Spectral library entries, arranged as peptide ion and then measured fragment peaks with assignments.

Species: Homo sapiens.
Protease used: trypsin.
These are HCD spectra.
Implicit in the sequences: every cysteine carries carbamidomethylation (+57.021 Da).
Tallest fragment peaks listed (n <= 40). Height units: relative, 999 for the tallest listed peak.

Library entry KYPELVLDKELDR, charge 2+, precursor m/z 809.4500
mz 127.087 intensity 25
mz 129.103 intensity 294
mz 136.077 intensity 51 = Y immonium
mz 175.091 intensity 25
mz 175.120 intensity 130 = y1
mz 199.110 intensity 24 = int. PE-CO
mz 201.125 intensity 25
mz 227.104 intensity 75 = int. PE
mz 292.168 intensity 76 = b2
mz 340.188 intensity 93 = int. PEL
mz 369.142 intensity 30
mz 405.754 intensity 50
mz 439.257 intensity 24 = int. PELV
mz 550.822 intensity 72 = y9²⁺
mz 615.342 intensity 52 = y10²⁺
mz 660.372 intensity 125 = y5
mz 663.871 intensity 999 = y11²⁺
mz 675.275 intensity 51
mz 745.403 intensity 204 = y12²⁺
mz 774.375 intensity 31
mz 775.398 intensity 103 = y6
mz 787.373 intensity 57
mz 800.449 intensity 27 = parent-H2O²⁺
mz 803.326 intensity 26
mz 804.409 intensity 51
mz 804.746 intensity 52
mz 856.437 intensity 26
mz 887.465 intensity 61
mz 888.487 intensity 191 = y7
mz 916.414 intensity 125
mz 958.522 intensity 27 = b8
mz 987.556 intensity 118 = y8
mz 1029.498 intensity 66
mz 1100.644 intensity 84 = y9
mz 1158.552 intensity 25
mz 1229.688 intensity 28 = y10
mz 1287.613 intensity 28
mz 1326.734 intensity 354 = y11
mz 1443.812 intensity 24
mz 1489.804 intensity 26 = y12
How sure: 0.99

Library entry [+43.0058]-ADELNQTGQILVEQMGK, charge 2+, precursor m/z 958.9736
mz 129.102 intensity 165 = y1-H2O
mz 147.113 intensity 133 = y1
mz 159.092 intensity 79
mz 175.119 intensity 78
mz 186.124 intensity 80 = y2-H2O
mz 187.071 intensity 176
mz 204.134 intensity 450 = y2
mz 228.135 intensity 94 = int. LN
mz 230.077 intensity 573 = b2
mz 243.108 intensity 143 = int. NQ
mz 245.077 intensity 614 = int. DE
mz 258.108 intensity 100 = int. EQ
mz 287.135 intensity 93 = int. QTG
mz 299.172 intensity 74 = int. GQI
mz 316.114 intensity 392
mz 331.125 intensity 99 = a3
mz 335.175 intensity 434 = y3
mz 357.178 intensity 161 = int. ELN
mz 358.162 intensity 83 = int. DEL
mz 359.120 intensity 999 = b3
mz 383.193 intensity 83
mz 412.256 intensity 79 = int. GQIL
mz 445.223 intensity 135 = y4-H2O
mz 446.206 intensity 260 = y4-NH3
mz 463.233 intensity 295 = y4
mz 470.264 intensity 81 = int. LVEQ
mz 472.204 intensity 352 = b4
mz 513.304 intensity 102
mz 529.238 intensity 71
mz 574.266 intensity 248 = y5-H2O
mz 592.276 intensity 686 = y5
mz 691.346 intensity 477 = y6
mz 714.305 intensity 128 = b6
mz 804.430 intensity 502 = y7
mz 815.355 intensity 107 = b7
mz 917.513 intensity 195 = y8
mz 1102.593 intensity 355 = y10
mz 1203.642 intensity 271 = y11
mz 1314.692 intensity 88
mz 1445.742 intensity 111 = y13
How sure: 0.99